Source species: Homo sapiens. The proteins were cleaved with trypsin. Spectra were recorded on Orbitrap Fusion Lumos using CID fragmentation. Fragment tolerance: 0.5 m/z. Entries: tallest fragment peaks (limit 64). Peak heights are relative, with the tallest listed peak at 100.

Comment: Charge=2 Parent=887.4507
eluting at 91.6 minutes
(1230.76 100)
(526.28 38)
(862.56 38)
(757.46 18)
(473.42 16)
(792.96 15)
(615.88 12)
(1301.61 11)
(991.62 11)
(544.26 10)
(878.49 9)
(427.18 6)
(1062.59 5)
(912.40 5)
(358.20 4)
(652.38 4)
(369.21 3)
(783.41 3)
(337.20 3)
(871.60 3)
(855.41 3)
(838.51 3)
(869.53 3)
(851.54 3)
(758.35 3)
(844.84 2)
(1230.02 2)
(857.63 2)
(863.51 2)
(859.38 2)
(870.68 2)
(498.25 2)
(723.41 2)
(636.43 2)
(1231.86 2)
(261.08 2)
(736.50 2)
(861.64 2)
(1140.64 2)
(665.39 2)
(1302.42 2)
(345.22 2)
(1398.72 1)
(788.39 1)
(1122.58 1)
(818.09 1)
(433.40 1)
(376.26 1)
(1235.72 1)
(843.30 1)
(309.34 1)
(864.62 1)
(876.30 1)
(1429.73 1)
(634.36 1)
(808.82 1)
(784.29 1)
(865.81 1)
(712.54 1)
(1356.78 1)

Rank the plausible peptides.
[Acetyl]-M[Oxidation]APSVPAAEPEYPK[TMT6plex]
P(correct): 0.99

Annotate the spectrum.
473.42: y2+; 636.43: y3+; 862.56: y5+; 991.62: y6+; 1062.59: y7+; 1230.76: y9+; 615.88: y9++; 757.46: y12++; 792.96: y13++; 358.20: b3+; 544.26: b5+; 783.41: b8+; 912.40: b9+; 1301.61: b12+; 427.18: b4-H2O+; 526.28: b5-H2O+; 878.49: parent-H2O++; 784.29: b8+ iso1; 863.51: y5+ iso1; 1231.86: y9+ iso1; 1302.42: b12+ iso1

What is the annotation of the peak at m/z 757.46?
m/z 757.46 is assigned as y12++, that is, the last 12 residues (PSVPAAEPEYPK), charge 2+.

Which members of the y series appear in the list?
y2, y3, y5, y6, y7, y9, y12 and y13.